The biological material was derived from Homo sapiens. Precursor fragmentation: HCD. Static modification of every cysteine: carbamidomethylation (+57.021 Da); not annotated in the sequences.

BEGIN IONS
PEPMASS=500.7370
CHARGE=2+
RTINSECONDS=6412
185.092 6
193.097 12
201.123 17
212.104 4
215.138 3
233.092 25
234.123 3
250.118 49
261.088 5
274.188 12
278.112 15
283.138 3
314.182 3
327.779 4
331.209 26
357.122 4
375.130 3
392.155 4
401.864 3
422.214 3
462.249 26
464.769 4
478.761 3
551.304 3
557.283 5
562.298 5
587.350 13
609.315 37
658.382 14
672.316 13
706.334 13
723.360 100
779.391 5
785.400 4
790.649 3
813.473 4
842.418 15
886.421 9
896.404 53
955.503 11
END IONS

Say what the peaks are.
250.12 is a2, 261.09 is b2-NH3, 274.19 is y2, 278.11 is b2, 314.18 is y3-NH3, 331.21 is y3, 375.13 is b3-NH3, 392.16 is b3, 462.25 is y4, 609.32 is y5, 706.33 is y6-NH3, 723.36 is y6, 886.42 is y7

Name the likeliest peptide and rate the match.
NYNFMGVR 99%

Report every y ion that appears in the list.
y2, y3, y4, y5, y6 and y7.